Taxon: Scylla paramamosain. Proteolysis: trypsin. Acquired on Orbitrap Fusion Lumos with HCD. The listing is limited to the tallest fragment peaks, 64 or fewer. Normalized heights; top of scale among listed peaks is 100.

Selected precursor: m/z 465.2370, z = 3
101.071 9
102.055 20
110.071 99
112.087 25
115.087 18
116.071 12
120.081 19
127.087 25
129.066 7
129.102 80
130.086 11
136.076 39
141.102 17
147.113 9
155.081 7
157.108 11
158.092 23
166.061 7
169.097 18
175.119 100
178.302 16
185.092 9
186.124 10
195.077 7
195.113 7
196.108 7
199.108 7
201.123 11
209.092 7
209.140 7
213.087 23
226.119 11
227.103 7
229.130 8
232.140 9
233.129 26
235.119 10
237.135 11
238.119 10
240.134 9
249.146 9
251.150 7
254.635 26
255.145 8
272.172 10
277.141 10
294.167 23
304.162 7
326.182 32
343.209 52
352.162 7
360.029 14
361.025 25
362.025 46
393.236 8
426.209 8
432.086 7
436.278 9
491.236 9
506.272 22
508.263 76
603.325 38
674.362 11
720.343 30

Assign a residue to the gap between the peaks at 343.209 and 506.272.
Between the peaks lies a gap of 163.063, matching tyrosine (Y), for which the residue mass is 163.063.

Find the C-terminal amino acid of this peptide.
Arginine, symbol R.

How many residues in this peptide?
Its length is 12 residues.

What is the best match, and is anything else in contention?
  RHVDPDAPYPAR [0.99]

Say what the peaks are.
y(1) at 175.119; y(3) at 343.209; y(4) at 506.272; y(5) at 603.325; y(6) at 674.362; b(2) at 294.167; b(3) at 393.236; b(4) at 508.263; b(4) 2+ at 254.635; b(6) at 720.343; y(1)-H2O at 157.108; y(1)-NH3 at 158.092; y(2)-NH3 at 229.130; y(3)-NH3 at 326.182; b(2)-NH3 at 277.141; b(4)-NH3 at 491.236; b(6)-NH3 2+ at 352.162; int AP-CO at 141.102; int AP at 169.097; int DP-CO at 185.092; int HV-CO at 209.140; int DP at 213.087; int HV at 237.135; H immonium at 110.071; R-NH3 immonium at 112.087; Y immonium at 136.076

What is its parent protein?
Gelsolin-like domain-containing protein (O3P69_013724, A0AAW0SQ84), residues 172 to 183.

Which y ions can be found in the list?
y1, y3, y4, y5 and y6.

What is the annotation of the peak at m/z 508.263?
m/z 508.263 = b(4); the first 4 residues (RHVD), charge 1+.